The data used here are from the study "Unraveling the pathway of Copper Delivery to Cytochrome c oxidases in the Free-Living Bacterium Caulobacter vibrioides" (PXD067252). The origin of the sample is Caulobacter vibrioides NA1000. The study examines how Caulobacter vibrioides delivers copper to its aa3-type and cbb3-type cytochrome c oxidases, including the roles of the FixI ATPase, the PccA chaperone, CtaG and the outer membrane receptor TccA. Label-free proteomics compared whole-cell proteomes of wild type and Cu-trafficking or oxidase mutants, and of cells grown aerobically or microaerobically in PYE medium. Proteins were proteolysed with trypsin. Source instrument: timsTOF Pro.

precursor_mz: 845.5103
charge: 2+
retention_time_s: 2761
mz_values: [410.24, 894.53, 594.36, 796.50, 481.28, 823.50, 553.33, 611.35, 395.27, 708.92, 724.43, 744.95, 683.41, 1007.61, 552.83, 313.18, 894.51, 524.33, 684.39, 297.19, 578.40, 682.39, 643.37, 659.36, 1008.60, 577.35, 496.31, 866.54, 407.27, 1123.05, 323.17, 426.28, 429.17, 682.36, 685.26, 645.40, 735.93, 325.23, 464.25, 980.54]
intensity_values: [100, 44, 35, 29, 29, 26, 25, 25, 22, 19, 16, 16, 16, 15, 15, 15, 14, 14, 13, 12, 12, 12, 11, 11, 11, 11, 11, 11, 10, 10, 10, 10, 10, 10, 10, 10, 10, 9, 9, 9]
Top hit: LAPLLTDAVLPALQALA (probable)
Mods: none | Bonds covered: 4 of 16 | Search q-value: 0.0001 | Protein: Phosphohydrolase, MutT/nudix family (CCNA_01408, A0A0H3C7V2) | Species: Caulobacter vibrioides | Observed mass: 1689.006 Da
Annotation: 395.27 b4, 410.24 internal-PALQ, 481.28 internal-PALQA, 683.41 y7, 724.43 b7, 796.50 y8, 866.54 a9, 894.53 b9, 1007.61 b10